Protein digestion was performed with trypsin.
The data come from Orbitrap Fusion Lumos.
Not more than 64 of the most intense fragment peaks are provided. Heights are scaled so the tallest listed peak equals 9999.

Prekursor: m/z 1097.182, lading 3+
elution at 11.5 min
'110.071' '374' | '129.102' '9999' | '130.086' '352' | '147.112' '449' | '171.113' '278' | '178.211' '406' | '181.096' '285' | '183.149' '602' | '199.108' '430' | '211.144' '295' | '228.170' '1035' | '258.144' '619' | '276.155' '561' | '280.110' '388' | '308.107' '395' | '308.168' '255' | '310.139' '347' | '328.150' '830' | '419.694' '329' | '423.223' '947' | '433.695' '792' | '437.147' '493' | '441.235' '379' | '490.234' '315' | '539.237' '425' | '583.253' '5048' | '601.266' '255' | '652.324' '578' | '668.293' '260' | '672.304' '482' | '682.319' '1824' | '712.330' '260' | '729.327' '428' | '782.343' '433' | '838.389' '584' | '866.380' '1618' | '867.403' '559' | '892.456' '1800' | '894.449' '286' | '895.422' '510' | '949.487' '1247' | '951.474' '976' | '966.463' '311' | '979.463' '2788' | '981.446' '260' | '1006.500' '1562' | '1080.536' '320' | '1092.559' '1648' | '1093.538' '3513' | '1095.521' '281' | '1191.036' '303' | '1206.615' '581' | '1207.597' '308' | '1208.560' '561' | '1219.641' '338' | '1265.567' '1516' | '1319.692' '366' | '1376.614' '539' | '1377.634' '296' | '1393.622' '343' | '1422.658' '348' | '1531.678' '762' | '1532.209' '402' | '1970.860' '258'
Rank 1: VKPTELC[+57.0215]AGHLIGGTDSC[+57.0215]QGDSGGPLVC[+57.0215]FEK
Assignment confidence: 0.99
Monoisotopic mass: 3288.5213 Da
Explained intensity: 70%
Backbone bonds with an ion: 15 of 30
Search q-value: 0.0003
Order not fixed by the main ion series: V1-K2, P3-H10, G13-C18, D21-S22, P25-L26
Marked peaks: 110.07 is imm H | 129.10 is y1-H2O | 130.09 is y1-NH3 | 147.11 is y1 | 171.11 is IG internal | 181.10 is PT-H2O internal | 199.11 is PT internal | 211.14 is b2-NH3 | 228.17 is b2 | 258.14 is y2-H2O | 276.16 is y2 | 280.11 is C[+57.0215]F-CO internal | 308.11 is C[+57.0215]F internal | 310.14 is PTE-H2O internal | 328.15 is PTE internal | 423.22 is y3 | 437.15 is C[+57.0215]FE internal | 441.24 is b8-H2O²⁺ | 583.25 is y4 | 601.27 is PTELC[+57.0215] internal | 672.30 is PTELC[+57.0215]A internal | 682.32 is y5 | 892.46 is y7 | 949.49 is y8 | 1006.50 is y9 | 1093.54 is b10 | 1191.04 is b24-NH3²⁺ | 1206.62 is b11 | 1208.56 is y11 | 1265.57 is y12 | 1319.69 is b12 | 1376.61 is y13-NH3 | 1393.62 is y13 | 1531.68 is y29²⁺